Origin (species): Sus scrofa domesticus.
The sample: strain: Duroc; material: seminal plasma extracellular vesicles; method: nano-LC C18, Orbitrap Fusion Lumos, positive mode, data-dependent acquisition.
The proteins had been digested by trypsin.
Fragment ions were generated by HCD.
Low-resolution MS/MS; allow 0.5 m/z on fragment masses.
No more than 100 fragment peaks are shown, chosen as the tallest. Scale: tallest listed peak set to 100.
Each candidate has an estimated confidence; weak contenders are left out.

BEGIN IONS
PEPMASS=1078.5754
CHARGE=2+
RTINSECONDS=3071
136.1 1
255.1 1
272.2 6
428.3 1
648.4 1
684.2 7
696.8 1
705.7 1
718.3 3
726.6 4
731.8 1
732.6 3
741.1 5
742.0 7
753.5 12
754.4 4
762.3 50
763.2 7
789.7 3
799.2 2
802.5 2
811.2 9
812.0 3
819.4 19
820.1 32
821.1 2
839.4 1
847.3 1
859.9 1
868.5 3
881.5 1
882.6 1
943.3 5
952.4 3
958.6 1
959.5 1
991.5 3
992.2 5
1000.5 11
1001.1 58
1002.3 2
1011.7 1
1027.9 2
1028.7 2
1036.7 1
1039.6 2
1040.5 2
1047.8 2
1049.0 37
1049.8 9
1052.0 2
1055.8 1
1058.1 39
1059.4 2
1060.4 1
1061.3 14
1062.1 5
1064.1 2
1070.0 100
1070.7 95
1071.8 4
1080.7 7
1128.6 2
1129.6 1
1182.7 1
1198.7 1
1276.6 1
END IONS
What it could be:
  AGFAGDDAPRAVFPSIVGRPR | very strong
Mass error: +3.5 ppm
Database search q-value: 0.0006
Measured neutral mass: 2155.136 Da
Stretches of unproven order: A1-D6, P9-R19
Ion assignments: 1070.0 -> precursor-H2O 2+, 762.3 -> y14 2+, 819.4 -> y15 2+, 272.2 -> y2, 726.6 -> y13 2+, 991.5 -> b20 2+